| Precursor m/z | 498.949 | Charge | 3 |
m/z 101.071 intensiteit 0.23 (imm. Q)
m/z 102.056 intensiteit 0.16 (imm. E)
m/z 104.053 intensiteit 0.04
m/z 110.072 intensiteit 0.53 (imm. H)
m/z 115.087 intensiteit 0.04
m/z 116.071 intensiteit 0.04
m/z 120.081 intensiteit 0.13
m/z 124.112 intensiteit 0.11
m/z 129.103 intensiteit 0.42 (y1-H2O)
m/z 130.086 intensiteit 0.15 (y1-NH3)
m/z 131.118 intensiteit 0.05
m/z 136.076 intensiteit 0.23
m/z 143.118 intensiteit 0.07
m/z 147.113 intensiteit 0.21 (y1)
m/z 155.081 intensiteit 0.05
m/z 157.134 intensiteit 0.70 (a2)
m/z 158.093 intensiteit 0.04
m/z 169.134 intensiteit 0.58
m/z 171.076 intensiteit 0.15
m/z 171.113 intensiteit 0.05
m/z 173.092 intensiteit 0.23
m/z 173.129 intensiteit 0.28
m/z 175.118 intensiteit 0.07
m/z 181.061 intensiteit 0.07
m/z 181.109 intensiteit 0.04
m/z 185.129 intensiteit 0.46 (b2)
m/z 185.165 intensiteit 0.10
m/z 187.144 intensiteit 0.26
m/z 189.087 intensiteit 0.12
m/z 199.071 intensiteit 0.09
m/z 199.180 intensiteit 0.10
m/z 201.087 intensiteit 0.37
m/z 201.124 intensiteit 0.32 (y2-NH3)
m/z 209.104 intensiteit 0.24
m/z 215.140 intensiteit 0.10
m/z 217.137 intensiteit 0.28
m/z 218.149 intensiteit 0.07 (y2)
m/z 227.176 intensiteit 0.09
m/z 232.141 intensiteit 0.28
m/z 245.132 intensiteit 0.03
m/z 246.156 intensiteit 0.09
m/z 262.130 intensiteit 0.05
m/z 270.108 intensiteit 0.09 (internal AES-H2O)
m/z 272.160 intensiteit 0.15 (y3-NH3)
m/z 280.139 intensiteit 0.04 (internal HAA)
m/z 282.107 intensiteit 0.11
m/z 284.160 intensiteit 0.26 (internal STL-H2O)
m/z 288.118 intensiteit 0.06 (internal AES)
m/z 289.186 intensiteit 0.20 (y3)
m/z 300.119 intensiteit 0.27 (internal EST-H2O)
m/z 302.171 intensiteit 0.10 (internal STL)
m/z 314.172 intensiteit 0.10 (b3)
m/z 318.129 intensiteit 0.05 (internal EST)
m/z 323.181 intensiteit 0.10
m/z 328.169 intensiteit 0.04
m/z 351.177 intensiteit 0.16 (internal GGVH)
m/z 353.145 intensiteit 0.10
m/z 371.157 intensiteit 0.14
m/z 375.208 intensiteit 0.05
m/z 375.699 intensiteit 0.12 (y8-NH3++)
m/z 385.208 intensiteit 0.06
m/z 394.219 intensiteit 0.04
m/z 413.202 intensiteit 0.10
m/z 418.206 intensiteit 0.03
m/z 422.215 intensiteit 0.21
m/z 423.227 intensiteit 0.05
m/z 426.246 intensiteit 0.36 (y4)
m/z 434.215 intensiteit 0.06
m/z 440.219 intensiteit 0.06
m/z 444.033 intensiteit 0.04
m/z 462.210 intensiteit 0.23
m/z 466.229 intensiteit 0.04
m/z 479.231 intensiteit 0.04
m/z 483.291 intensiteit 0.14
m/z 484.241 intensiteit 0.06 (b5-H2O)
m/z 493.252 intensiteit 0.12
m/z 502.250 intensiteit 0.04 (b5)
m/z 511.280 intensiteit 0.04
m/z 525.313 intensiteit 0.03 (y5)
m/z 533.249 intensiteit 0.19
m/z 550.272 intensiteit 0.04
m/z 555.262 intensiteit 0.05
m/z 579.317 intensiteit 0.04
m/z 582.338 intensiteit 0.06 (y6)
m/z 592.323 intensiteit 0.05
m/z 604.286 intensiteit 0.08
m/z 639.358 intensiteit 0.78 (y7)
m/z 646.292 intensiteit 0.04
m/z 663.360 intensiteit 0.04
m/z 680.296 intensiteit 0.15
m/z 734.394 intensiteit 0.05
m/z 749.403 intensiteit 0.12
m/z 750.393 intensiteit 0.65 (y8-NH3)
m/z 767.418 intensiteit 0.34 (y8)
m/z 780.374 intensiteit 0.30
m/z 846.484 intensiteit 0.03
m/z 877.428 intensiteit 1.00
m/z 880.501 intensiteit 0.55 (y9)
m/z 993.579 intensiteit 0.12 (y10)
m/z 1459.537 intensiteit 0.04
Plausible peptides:
1. IAESTLLQGGVHAAK (0.99)
Modified residues: none | Elemental formula: C65H111N19O21 | Explained intensity: 48% | Bond coverage: 12 of 14 | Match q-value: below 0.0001 | Source protein: Paraslipin (FUT82_15250, A0A0B7GXI6) | Residues: 253-267 | Order not shown by the fragments: I1-A2, S4-T5
Another precursor seems to contribute: LMTVAVPPQHADGR (3+, m/z 497.93): 175.118 (y1), 232.141 (y2), 245.132 (b2), 418.206 (y4), 555.262 (y5), 780.374 (y7), 877.428 (y8)

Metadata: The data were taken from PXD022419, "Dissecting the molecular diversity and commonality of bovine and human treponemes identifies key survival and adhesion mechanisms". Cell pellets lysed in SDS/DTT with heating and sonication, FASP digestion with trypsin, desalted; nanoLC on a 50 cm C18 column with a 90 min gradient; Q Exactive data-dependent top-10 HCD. Conditions of this sample: material: cell pellet. Proteins were digested with trypsin. The measurements were made on Q Exactive.